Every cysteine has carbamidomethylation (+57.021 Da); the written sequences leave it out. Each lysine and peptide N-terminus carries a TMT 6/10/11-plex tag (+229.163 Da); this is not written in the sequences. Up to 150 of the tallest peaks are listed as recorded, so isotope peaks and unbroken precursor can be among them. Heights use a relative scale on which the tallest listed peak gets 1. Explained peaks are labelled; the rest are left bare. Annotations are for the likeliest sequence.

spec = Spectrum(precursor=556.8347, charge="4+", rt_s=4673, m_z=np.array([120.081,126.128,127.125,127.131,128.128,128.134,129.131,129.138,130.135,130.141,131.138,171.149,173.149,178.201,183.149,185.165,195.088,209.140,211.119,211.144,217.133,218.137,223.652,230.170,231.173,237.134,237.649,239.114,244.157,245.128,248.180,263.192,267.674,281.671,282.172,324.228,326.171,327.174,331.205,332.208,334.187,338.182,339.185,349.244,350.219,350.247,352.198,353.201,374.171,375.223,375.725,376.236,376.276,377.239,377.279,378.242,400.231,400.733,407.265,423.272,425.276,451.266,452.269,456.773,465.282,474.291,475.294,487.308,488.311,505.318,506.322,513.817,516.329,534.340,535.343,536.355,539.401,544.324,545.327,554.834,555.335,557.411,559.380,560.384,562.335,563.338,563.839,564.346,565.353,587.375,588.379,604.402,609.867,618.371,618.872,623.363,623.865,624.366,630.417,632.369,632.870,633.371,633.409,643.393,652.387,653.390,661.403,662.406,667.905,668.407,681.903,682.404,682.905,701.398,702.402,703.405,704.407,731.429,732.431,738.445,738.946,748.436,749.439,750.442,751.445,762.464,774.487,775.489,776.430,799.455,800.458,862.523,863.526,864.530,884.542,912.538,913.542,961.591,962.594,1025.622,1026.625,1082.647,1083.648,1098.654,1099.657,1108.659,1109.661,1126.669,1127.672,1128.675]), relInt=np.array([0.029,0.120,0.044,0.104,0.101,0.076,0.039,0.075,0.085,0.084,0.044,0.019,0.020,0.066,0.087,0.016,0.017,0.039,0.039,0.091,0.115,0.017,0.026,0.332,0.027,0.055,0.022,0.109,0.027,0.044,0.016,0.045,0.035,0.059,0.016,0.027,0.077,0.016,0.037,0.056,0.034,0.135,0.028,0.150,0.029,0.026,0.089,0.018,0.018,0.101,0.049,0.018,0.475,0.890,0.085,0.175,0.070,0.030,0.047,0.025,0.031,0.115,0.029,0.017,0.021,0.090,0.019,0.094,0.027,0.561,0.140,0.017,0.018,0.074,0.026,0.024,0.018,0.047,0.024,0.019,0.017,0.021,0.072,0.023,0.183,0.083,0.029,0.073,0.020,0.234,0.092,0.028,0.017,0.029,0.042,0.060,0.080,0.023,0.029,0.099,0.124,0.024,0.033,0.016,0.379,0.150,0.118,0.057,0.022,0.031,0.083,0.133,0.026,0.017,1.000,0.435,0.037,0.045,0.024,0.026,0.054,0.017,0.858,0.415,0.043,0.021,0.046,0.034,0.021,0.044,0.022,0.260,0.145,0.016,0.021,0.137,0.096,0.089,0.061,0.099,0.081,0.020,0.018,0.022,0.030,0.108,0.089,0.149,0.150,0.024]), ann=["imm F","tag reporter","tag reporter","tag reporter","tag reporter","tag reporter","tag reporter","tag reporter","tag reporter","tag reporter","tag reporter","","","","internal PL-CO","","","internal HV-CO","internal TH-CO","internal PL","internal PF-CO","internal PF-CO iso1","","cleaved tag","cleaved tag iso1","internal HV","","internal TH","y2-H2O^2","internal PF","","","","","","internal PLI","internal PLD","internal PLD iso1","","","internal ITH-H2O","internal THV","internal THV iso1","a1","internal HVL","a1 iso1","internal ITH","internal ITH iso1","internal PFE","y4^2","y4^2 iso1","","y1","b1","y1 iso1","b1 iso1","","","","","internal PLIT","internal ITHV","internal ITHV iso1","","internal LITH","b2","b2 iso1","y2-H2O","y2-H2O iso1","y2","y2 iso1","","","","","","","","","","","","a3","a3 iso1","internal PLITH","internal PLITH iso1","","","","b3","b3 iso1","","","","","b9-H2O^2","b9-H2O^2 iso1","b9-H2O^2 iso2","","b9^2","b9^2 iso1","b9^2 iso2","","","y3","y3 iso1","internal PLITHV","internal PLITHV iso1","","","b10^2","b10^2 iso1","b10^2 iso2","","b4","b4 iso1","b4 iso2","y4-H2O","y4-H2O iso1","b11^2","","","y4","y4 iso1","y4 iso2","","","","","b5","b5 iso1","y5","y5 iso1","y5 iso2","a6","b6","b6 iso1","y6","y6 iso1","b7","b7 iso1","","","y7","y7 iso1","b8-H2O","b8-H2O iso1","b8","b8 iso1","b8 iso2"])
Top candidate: FPLDPLITHVLPFEK (99%)
Molecular formula: C103[13C]8H172N20[15N]2O25; Backbone bonds with an ion: 14 of 14; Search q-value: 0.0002; Source protein: Alcohol dehydrogenase 1 (Adh1, P00329); Location: 341-355; Taxon: Mus musculus; Precursor neutral mass: 2223.310 Da

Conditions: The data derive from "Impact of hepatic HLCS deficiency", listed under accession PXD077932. Origin (species): Mus musculus. Sample conditions: run type: fraction series; material: liver; genotype: Hlcs floxed; time: 24 h fasted; tmt mix: eGFP-injected control and iCre-injected Hlcs liver knockout; fraction: 24. Digestion enzyme: trypsin. Note that the data were acquired on Orbitrap Fusion Lumos with HCD fragmentation.